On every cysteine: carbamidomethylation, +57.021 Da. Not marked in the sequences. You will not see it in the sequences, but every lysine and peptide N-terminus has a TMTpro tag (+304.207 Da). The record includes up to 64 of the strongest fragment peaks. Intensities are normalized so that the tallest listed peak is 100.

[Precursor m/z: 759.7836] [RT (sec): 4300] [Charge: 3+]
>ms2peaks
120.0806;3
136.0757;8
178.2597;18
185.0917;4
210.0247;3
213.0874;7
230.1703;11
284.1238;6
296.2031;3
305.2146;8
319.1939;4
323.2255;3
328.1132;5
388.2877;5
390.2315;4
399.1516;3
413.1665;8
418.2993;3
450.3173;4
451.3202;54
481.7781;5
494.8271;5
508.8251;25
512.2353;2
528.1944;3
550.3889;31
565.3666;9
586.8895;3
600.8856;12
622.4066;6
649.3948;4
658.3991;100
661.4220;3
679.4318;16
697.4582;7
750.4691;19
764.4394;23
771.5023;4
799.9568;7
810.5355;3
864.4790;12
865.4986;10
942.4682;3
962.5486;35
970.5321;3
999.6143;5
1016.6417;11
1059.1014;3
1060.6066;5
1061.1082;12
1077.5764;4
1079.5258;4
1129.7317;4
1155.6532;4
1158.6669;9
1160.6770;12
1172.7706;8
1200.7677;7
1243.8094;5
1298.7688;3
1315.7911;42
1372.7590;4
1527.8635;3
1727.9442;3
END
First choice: IRLTVELADPDAEVK
Confidence in the match: 99%
Modified residues: only the fixed ones
Theoretical neutral mass: 2276.3237 Da
Mass error: +2.3 ppm
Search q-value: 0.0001
From protein: Myosin-binding protein C, cardiac-type (Mybpc3, O70468)
Position in protein: 377-391
Order taken from the database: R2-E6
Matched peaks: 185.0917 is int DP-CO, 213.0874 is int DP, 284.1238 is int ADP, 305.2146 is whole tag, 328.1132 is int DPD, 399.1516 is int ADPD, 413.1665 is int PDAE, 418.2993 is b1, 451.3202 is y1, 481.7781 is y6²⁺, 508.8251 is b6²⁺, 512.2353 is int PDAEV, 550.3889 is y2, 565.3666 is b7²⁺, 600.8856 is b8²⁺, 649.3948 is b9-H2O²⁺, 658.3991 is b9²⁺, 661.4220 is y3-H2O, 679.4318 is y3, 750.4691 is y4, 764.4394 is b11²⁺, 771.5023 is b4-NH3, 799.9568 is b12²⁺, 864.4790 is b13²⁺, 865.4986 is y5, 962.5486 is y6, 999.6143 is b6-NH3, 1016.6417 is b6, 1077.5764 is y7, 1129.7317 is b7, 1172.7706 is a8, 1200.7677 is b8, 1298.7688 is b9-NH3, 1315.7911 is b9, 1527.8635 is b11, 1727.9442 is b13

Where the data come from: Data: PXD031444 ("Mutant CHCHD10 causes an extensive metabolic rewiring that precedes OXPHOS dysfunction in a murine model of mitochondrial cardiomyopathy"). The sample was obtained from Mus musculus. The sample: material: heart. Protease: trypsin. Instrument = Orbitrap Fusion Lumos; fragmentation = HCD.